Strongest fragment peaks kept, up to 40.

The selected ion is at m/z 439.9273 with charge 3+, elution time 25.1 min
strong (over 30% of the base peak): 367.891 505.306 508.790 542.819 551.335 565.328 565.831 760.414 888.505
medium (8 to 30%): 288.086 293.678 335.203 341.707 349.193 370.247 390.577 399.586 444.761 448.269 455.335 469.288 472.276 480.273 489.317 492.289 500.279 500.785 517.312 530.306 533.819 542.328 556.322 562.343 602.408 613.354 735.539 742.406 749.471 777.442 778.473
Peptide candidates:
- HTKVFFKAGLLG (0.99)
Modified residues: none
Formula: C64H100N16O14
Monoisotopic mass: 1316.7605 Da
Precursor error: -0.3 ppm
Explained intensity: 43%
Marked peaks: 508.79 [b9^2], 565.83 [b10^2+i], 565.33 [b10^2], 760.41 [b6], 888.51 [b7], 556.32 [b10-H2O^2], 444.76 [b7^2], 448.27 [b4-H2O], 500.79 [b9-NH3^2+i], 370.25 [int KAGL], 480.27 [b8^2], 500.28 [b9-NH3^2], 742.41 [b6-H2O], 349.19 [b3-H2O], 613.35 [b5]

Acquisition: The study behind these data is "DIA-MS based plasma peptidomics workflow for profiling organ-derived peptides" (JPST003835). Sample: Mus musculus. Endogenous peptide extraction from mouse plasma (6 µL equivalent) and organs (400 µg equivalent); timsTOF HT LC-MS with DDA and DIA acquisition; some liver DDA runs compare precursor charge ranges 1-5 and 2-5. Sample conditions: material: muscle; extract: endogenous peptide extract. Protease digestion: not performed. MS instrument: timsTOF HT.